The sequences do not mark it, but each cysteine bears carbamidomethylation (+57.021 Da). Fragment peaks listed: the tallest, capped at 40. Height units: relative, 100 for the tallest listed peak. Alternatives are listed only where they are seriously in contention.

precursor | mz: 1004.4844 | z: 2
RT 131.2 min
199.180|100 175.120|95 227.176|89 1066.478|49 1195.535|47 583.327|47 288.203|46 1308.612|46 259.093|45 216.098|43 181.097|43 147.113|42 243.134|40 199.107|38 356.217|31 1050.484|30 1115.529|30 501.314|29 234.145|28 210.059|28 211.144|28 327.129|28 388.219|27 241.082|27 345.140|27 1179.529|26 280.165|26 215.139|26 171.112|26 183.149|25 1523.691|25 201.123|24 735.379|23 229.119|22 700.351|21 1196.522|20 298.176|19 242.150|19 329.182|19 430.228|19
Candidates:
  LLEESQLESEDAM(+31.99)NVLR (90%)
Modifications: dioxidation on M13; Molecular formula: C82H138N22O34S; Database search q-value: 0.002; Source protein: Paramyosin (unc-15, P10567); Taxon: Caenorhabditis elegans; Measured neutral mass: 2006.954 Da; Residues the ladder does not order: S5-Q6, S9-D11, A12-M13, N14-V15
Fragment assignments:
199.180|100(a2) 175.120|95(y1) 227.176|89(b2) 1066.478|49(y9) 1195.535|47(y10) 583.327|47(?) 288.203|46(y2) 1308.612|46(y11) 259.093|45(internal EE) 216.098|43(internal SQ) 181.097|43(?) 147.113|42(?) 243.134|40(internal LE) 199.107|38(?) 356.217|31(b3) 1050.484|30(?) 1115.529|30(?) 501.314|29(y4) 234.145|28(?) 210.059|28(?) 211.144|28(?) 327.129|28(internal ESQ-H2O) 388.219|27(?) 241.082|27(internal EE-H2O) 345.140|27(internal ESQ) 1179.529|26(?) 280.165|26(?) 215.139|26(internal LE-CO) 171.112|26(?) 183.149|25(?) 1523.691|25(y13) 201.123|24(?) 735.379|23(y6) 229.119|22(?) 700.351|21(b6) 1196.522|20(?) 298.176|19(?) 242.150|19(internal QL) 329.182|19(internal SQL) 430.228|19(?)

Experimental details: Species listed for the study: Caenorhabditis elegans and Homo sapiens. The digest was prepared with trypsin. Instrument: Q Exactive HF (fragmentation by HCD).